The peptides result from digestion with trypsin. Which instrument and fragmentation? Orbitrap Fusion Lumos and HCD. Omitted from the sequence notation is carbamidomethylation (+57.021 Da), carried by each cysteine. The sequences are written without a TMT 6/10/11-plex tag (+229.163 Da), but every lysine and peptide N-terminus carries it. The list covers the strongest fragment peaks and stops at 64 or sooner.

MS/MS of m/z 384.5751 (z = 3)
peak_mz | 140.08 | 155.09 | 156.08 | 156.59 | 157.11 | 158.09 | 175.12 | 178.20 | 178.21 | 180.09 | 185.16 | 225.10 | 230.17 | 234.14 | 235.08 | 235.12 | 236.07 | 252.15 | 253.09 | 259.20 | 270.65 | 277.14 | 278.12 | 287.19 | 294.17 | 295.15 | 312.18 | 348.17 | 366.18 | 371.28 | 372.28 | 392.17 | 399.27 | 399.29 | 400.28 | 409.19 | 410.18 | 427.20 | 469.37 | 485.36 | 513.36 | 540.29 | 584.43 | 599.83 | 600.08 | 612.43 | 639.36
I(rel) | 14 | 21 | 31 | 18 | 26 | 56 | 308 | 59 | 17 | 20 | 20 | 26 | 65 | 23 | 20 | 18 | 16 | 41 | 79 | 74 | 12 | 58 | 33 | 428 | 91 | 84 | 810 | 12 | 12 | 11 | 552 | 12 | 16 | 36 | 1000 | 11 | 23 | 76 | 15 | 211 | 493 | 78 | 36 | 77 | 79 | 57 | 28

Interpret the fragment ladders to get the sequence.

The precursor ion at m/z 384.5751 carries charge 3+, so its neutral mass is 1150.703 Da.

In the y series, reading runs from the C-terminus and begins at water plus a proton (19.018):
y1 175.12: +156.10 = R
y2 312.18: +137.06 = H
y3 427.20: +115.02 = D
y4 540.29: +113.09 = L/I
y5 639.36: +99.07 = V
Gap between the last y ion and the whole peptide (MH+): 512.35 = an unresolved gap

b series, read from the N-terminus, starting from a proton (1.007):
b1 287.19: +286.18 = G with the terminal +229.16
b2 400.28: +113.09 = L/I
b3 513.36: +113.08 = L/I
b4 612.43: +99.07 = V

Spectrum assigned to GLLVIDHR (calc. 1150.703 Da). The ladders do not distinguish L from I.

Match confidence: high, 99%
Peak labels:
175.12,y1
312.18,y2
156.59,y2 2+
427.20,y3
540.29,y4
270.65,y4 2+
639.36,y5
287.19,b1
400.28,b2
513.36,b3
612.43,b4
157.11,y1-H2O
158.09,y1-NH3
294.17,y2-H2O
295.15,y2-NH3
409.19,y3-H2O
410.18,y3-NH3
259.20,a1
372.28,a2
485.36,a3
584.43,a4
225.10,int. DH-CO
253.09,int. DH
366.18,int. IDH
230.17,whole tag